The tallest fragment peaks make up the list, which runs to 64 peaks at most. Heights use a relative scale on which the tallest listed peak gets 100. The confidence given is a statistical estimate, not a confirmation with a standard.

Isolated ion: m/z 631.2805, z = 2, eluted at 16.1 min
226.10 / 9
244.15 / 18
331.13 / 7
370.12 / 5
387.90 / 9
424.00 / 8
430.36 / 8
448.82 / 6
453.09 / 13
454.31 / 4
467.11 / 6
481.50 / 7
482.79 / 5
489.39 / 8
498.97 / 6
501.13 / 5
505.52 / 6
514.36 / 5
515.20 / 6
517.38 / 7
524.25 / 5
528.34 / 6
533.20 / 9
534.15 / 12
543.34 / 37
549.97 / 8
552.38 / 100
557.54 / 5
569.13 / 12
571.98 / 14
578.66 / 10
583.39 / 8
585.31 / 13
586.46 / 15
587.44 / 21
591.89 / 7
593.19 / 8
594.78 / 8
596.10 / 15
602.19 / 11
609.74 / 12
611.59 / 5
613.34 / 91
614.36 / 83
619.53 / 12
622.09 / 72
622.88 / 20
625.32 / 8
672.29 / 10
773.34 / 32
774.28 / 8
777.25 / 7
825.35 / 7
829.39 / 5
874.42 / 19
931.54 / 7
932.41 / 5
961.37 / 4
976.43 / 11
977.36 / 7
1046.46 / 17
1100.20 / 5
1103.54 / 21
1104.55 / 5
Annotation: 331.13 is b4, 370.12 is b5-H2O, 543.34 is y11-H2O²⁺, 552.38 is y11²⁺, 585.31 is y5, 622.09 is prec-H2O²⁺, 672.29 is y6, 773.34 is y7, 774.28 is y7 isotope, 874.42 is y8, 931.54 is y9, 1046.46 is y10, 1103.54 is y11, 1104.55 is y11 isotope
Assignment: SAGN(+0.98)GTTSTSYSK
Estimated confidence: 98%
PTMs: deamidation on N4
Chemical formula: C50H80N14O24
Monoisotopic mass: 1260.5470 Da
Precursor mass error: -0.4 ppm
Share of listed intensity explained: 37%
Bond coverage: 7 of 12
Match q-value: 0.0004

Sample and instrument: The proteins had been digested by trypsin. The method of fragmentation was CID. Low-resolution MS/MS; allow 0.5 m/z on fragment masses.